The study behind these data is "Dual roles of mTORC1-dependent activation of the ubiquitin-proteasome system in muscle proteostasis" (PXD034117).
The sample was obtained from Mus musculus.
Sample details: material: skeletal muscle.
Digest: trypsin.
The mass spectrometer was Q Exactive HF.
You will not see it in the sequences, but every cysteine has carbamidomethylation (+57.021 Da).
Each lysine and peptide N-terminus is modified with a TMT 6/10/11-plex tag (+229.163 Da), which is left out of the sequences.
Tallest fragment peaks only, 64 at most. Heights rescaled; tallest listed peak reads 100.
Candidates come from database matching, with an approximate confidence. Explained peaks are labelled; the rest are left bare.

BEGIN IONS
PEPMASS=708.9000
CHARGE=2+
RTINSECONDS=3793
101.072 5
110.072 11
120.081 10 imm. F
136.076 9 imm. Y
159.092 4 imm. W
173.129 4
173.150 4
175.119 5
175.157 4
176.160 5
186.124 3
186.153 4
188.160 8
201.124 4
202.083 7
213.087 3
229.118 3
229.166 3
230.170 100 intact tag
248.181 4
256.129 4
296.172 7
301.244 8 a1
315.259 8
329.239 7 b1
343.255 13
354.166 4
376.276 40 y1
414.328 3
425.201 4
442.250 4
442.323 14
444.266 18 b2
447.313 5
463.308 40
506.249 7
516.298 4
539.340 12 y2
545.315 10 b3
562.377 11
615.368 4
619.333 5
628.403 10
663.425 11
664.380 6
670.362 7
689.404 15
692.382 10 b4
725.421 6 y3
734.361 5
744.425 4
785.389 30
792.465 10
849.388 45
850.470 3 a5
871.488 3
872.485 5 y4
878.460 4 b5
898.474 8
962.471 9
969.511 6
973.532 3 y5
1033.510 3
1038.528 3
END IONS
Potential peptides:
1) VDTFWYK (near certain, 99%)
PTMs: only the fixed ones | Formula: C64[13C]8H103N11[15N]2O16 | Matched intensity: 39% | Bonds covered: 6 of 6 | Species: Mus musculus